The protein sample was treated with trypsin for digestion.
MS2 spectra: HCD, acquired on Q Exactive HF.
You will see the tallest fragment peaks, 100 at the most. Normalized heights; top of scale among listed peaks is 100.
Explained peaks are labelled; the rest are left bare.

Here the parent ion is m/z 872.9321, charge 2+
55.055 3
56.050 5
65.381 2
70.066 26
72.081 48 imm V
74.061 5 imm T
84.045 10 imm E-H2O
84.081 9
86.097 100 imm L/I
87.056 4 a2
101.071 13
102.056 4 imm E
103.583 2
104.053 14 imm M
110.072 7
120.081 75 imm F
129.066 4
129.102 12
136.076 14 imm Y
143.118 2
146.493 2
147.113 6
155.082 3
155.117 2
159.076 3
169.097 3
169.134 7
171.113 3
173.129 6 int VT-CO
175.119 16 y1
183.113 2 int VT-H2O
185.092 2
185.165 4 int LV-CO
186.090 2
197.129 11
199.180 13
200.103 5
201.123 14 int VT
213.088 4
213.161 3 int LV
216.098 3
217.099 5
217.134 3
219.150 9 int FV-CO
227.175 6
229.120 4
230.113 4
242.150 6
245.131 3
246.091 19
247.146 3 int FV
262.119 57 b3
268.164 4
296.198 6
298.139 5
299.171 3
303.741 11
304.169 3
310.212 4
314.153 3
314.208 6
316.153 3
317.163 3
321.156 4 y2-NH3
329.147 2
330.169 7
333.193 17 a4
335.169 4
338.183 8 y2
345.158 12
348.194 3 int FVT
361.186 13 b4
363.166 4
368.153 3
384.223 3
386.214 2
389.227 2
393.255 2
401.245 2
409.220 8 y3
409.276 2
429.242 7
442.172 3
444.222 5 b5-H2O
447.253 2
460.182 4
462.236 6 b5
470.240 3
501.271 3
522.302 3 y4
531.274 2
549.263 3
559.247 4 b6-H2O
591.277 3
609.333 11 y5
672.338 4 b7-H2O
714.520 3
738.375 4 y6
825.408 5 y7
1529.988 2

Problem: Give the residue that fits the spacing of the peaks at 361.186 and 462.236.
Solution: Gap of 101.050 observed, consistent with residue mass 101.048 for threonine (T).

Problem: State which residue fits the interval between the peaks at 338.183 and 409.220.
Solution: Taking the difference yields 71.037, in agreement with alanine (A), residue mass 71.037.

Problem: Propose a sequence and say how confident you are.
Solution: GGFVTDLVMSESLAYR (0.99)

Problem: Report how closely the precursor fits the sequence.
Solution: The m/z calculates to 872.9324, so the error is -0.3 ppm.